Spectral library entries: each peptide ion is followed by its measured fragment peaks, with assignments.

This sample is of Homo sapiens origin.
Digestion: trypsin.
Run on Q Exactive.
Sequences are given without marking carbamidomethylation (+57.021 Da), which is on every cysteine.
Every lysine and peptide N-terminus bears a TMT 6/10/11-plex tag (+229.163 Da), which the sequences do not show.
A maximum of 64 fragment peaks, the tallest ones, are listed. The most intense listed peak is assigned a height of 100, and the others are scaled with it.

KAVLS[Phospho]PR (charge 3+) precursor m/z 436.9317
MZ 110.071 | height 9.9; MZ 112.087 | height 12.3 | annotation Imm-R-NH3; MZ 115.086 | height 7.2;
MZ 116.070 | height 5.7; MZ 138.091 | height 5.3; MZ 140.082 | height 10.7;
MZ 155.125 | height 4.5; MZ 158.092 | height 12.6 | annotation y1-NH3; MZ 167.081 | height 11.3;
MZ 173.149 | height 6.0; MZ 175.119 | height 71.0 | annotation y1; MZ 186.152 | height 9.0;
MZ 230.170 | height 64.8 | annotation intact tag; MZ 247.196 | height 5.1; MZ 248.180 | height 6.1;
MZ 252.170 | height 5.5; MZ 254.160 | height 4.9 | annotation y2-H2O; MZ 255.145 | height 13.2 | annotation y2-NH3;
MZ 272.171 | height 100.0 | annotation y2; MZ 276.166 | height 9.9; MZ 280.219 | height 17.6;
MZ 294.217 | height 20.3 | annotation b1²⁺; MZ 315.738 | height 30.1; MZ 317.215 | height 12.6;
MZ 317.717 | height 15.8; MZ 324.166 | height 7.6; MZ 329.735 | height 55.2 | annotation b2²⁺;
MZ 336.903 | height 31.7; MZ 365.272 | height 60.2; MZ 376.274 | height 17.5;
MZ 378.770 | height 5.6; MZ 379.269 | height 73.3 | annotation b3²⁺; MZ 403.938 | height 4.4;
MZ 404.272 | height 91.3 | annotation parent-H3PO4³⁺; MZ 410.275 | height 27.9; MZ 421.814 | height 13.8;
MZ 433.310 | height 9.3; MZ 454.274 | height 8.8 | annotation y4-H3PO4; MZ 456.324 | height 9.5;
MZ 470.322 | height 52.7 | annotation b5-H3PO4²⁺; MZ 473.327 | height 8.2; MZ 479.330 | height 12.4;
MZ 491.323 | height 9.4; MZ 501.336 | height 4.4; MZ 504.346 | height 10.5;
MZ 526.841 | height 7.1; MZ 527.339 | height 29.9; MZ 527.848 | height 8.6;
MZ 528.845 | height 61.1; MZ 536.346 | height 5.9; MZ 537.850 | height 14.3;
MZ 553.345 | height 5.3 | annotation y5-H3PO4; MZ 575.302 | height 6.8; MZ 576.306 | height 7.3;
MZ 603.414 | height 6.4; MZ 624.381 | height 13.2 | annotation y6-H3PO4; MZ 658.465 | height 4.4 | annotation b2;
MZ 716.498 | height 4.6; MZ 782.510 | height 7.1; MZ 784.524 | height 5.3;
MZ 785.519 | height 12.7; MZ 896.546 | height 8.3; MZ 900.570 | height 9.4;
MZ 902.562 | height 19.8
Estimated confidence: 0.99

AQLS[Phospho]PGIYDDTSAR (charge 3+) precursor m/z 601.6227
MZ 110.071 | height 4.0; MZ 112.050 | height 3.3; MZ 112.086 | height 3.4 | annotation Imm-R-NH3;
MZ 115.086 | height 3.2; MZ 116.070 | height 3.3; MZ 119.049 | height 3.8;
MZ 136.075 | height 49.0 | annotation Imm-Y; MZ 138.091 | height 3.2; MZ 152.056 | height 3.3;
MZ 155.081 | height 6.9 | annotation internal PG; MZ 158.092 | height 10.6 | annotation y1-NH3; MZ 167.081 | height 9.0;
MZ 171.076 | height 3.2; MZ 173.149 | height 2.7; MZ 175.118 | height 24.3 | annotation y1;
MZ 224.102 | height 4.3; MZ 229.129 | height 6.6 | annotation y2-NH3; MZ 230.169 | height 18.1 | annotation intact tag;
MZ 231.060 | height 2.9 | annotation internal DD; MZ 233.091 | height 3.2; MZ 246.155 | height 3.0 | annotation y2;
MZ 251.102 | height 4.1 | annotation internal YD-CO; MZ 252.169 | height 5.4; MZ 273.211 | height 8.2 | annotation a1;
MZ 279.096 | height 5.6 | annotation internal YD; MZ 283.677 | height 2.7; MZ 286.102 | height 3.5;
MZ 301.206 | height 18.7 | annotation b1; MZ 306.188 | height 4.2; MZ 316.160 | height 4.9 | annotation y3-NH3;
MZ 318.232 | height 7.5; MZ 332.203 | height 14.3; MZ 333.186 | height 5.2 | annotation y3;
MZ 340.215 | height 3.1; MZ 340.717 | height 100.0; MZ 354.714 | height 8.5;
MZ 374.219 | height 9.3; MZ 376.274 | height 8.2; MZ 383.224 | height 12.8;
MZ 390.207 | height 3.7; MZ 394.123 | height 4.0 | annotation internal YDD; MZ 401.269 | height 8.2 | annotation a2;
MZ 416.222 | height 3.1 | annotation y4-H2O; MZ 416.764 | height 5.6; MZ 425.768 | height 5.7;
MZ 429.264 | height 42.6 | annotation b2; MZ 434.234 | height 39.7 | annotation y4; MZ 514.353 | height 5.1 | annotation a3;
MZ 531.251 | height 2.7 | annotation y5-H2O; MZ 542.347 | height 9.9 | annotation b3; MZ 549.260 | height 26.5 | annotation y5;
MZ 611.369 | height 26.8 | annotation b4-H3PO4; MZ 664.286 | height 30.3 | annotation y6; MZ 680.426 | height 8.1;
MZ 708.422 | height 15.9 | annotation b5-H3PO4; MZ 737.447 | height 2.5; MZ 765.442 | height 42.9 | annotation b6-H3PO4;
MZ 783.451 | height 2.7; MZ 809.337 | height 2.5 | annotation y7-H2O; MZ 827.349 | height 39.0 | annotation y7;
MZ 850.529 | height 8.4; MZ 878.524 | height 4.9 | annotation b7-H3PO4; MZ 940.431 | height 5.0 | annotation y8;
MZ 997.454 | height 8.9 | annotation y9
Estimated confidence: 0.99

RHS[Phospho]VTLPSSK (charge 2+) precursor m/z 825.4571
MZ 112.087 | height 5.3 | annotation Imm-R-NH3; MZ 155.126 | height 6.1; MZ 158.135 | height 5.3;
MZ 173.149 | height 8.2; MZ 176.159 | height 4.5; MZ 186.153 | height 8.7;
MZ 188.159 | height 4.9; MZ 230.170 | height 78.0 | annotation intact tag; MZ 313.244 | height 4.1;
MZ 344.249 | height 28.1; MZ 369.245 | height 9.3; MZ 370.276 | height 4.2;
MZ 376.274 | height 15.6 | annotation y1; MZ 386.271 | height 21.8 | annotation b1; MZ 463.306 | height 14.8 | annotation y2;
MZ 502.283 | height 8.8; MZ 506.303 | height 6.9 | annotation b2-NH3; MZ 518.315 | height 5.3;
MZ 540.358 | height 4.5; MZ 546.308 | height 4.9; MZ 550.341 | height 6.1 | annotation y3;
MZ 575.326 | height 4.1; MZ 592.351 | height 10.9 | annotation b3-H3PO4; MZ 615.367 | height 4.6;
MZ 617.666 | height 4.1; MZ 647.391 | height 55.5 | annotation y4; MZ 663.426 | height 8.2;
MZ 758.953 | height 5.7; MZ 760.474 | height 6.8 | annotation y5; MZ 762.477 | height 4.6;
MZ 766.073 | height 8.3; MZ 767.469 | height 16.9; MZ 767.957 | height 30.2;
MZ 776.471 | height 100.0 | annotation parent-H3PO4²⁺; MZ 783.455 | height 4.6; MZ 785.478 | height 35.2;
MZ 792.790 | height 7.8; MZ 793.121 | height 4.4; MZ 798.794 | height 7.1;
MZ 861.520 | height 6.5 | annotation y6; MZ 874.469 | height 4.7; MZ 877.559 | height 10.4;
MZ 905.546 | height 4.0 | annotation b6-H3PO4; MZ 931.503 | height 4.2; MZ 960.594 | height 7.3 | annotation y7;
MZ 989.037 | height 4.8; MZ 1010.050 | height 4.4; MZ 1029.612 | height 13.9 | annotation y8-H3PO4;
MZ 1096.617 | height 4.8; MZ 1103.115 | height 6.9; MZ 1110.120 | height 6.6;
MZ 1111.625 | height 6.8; MZ 1124.120 | height 4.9; MZ 1166.672 | height 10.5 | annotation y9-H3PO4;
MZ 1176.664 | height 3.9 | annotation b9-H3PO4; MZ 1194.684 | height 10.6; MZ 1314.366 | height 4.1;
MZ 1379.792 | height 8.4; MZ 1393.812 | height 11.9; MZ 1394.810 | height 16.8;
MZ 1396.818 | height 12.2; MZ 1397.815 | height 29.3; MZ 1414.846 | height 4.0;
MZ 1425.815 | height 8.7
Estimated confidence: 0.98

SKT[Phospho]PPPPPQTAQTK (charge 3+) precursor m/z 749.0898
MZ 167.117 | height 8.7 | annotation internal PP-CO; MZ 173.149 | height 5.7; MZ 176.159 | height 3.1;
MZ 195.112 | height 9.2 | annotation internal PP; MZ 226.118 | height 5.1 | annotation internal PQ; MZ 230.170 | height 40.2 | annotation intact tag;
MZ 264.170 | height 5.5; MZ 317.201 | height 6.5 | annotation b1; MZ 323.170 | height 3.2 | annotation internal PPQ;
MZ 323.735 | height 12.2; MZ 337.733 | height 6.7 | annotation b2²⁺; MZ 365.254 | height 6.8;
MZ 366.262 | height 7.2; MZ 370.246 | height 5.4; MZ 374.258 | height 5.0;
MZ 376.275 | height 15.7 | annotation y1; MZ 378.749 | height 7.7; MZ 379.251 | height 100.0 | annotation b3-H3PO4²⁺;
MZ 388.256 | height 9.8; MZ 405.782 | height 15.3; MZ 413.780 | height 18.4;
MZ 418.772 | height 4.7; MZ 419.234 | height 5.7 | annotation b3-H2O²⁺; MZ 420.222 | height 3.0 | annotation internal PPPQ;
MZ 427.277 | height 3.4; MZ 427.777 | height 39.6 | annotation b4-H3PO4²⁺; MZ 428.238 | height 3.7 | annotation b3²⁺;
MZ 436.782 | height 3.0; MZ 462.306 | height 28.8; MZ 471.312 | height 10.8;
MZ 476.303 | height 23.2 | annotation b5-H3PO4²⁺; MZ 477.322 | height 19.0 | annotation y2; MZ 485.309 | height 9.9;
MZ 501.792 | height 6.2 | annotation y7²⁺; MZ 510.832 | height 13.8; MZ 519.838 | height 5.7;
MZ 524.830 | height 7.9 | annotation b6-H3PO4²⁺; MZ 525.293 | height 4.3 | annotation b5²⁺; MZ 533.834 | height 3.9;
MZ 550.317 | height 23.2 | annotation y8²⁺; MZ 559.361 | height 3.0; MZ 559.821 | height 3.1;
MZ 588.352 | height 3.6 | annotation y3-NH3; MZ 598.843 | height 13.8 | annotation y9²⁺; MZ 600.367 | height 3.9;
MZ 602.380 | height 3.9; MZ 603.376 | height 7.5; MZ 605.380 | height 14.1 | annotation y3;
MZ 647.369 | height 3.2 | annotation y10²⁺; MZ 674.458 | height 3.3 | annotation b2; MZ 676.416 | height 15.3 | annotation y4;
MZ 739.486 | height 3.5; MZ 756.490 | height 3.2; MZ 757.494 | height 59.5 | annotation b3-H3PO4;
MZ 777.464 | height 16.5 | annotation y5; MZ 854.546 | height 4.3 | annotation b4-H3PO4; MZ 888.494 | height 4.5 | annotation y6-NH3;
MZ 905.524 | height 5.6 | annotation y6; MZ 984.564 | height 3.5 | annotation y7-H2O; MZ 1002.575 | height 33.8 | annotation y7;
MZ 1081.614 | height 4.2 | annotation y8-H2O; MZ 1099.627 | height 31.4 | annotation y8; MZ 1196.679 | height 16.0 | annotation y9;
MZ 1293.739 | height 4.2 | annotation y10
Estimated confidence: 0.99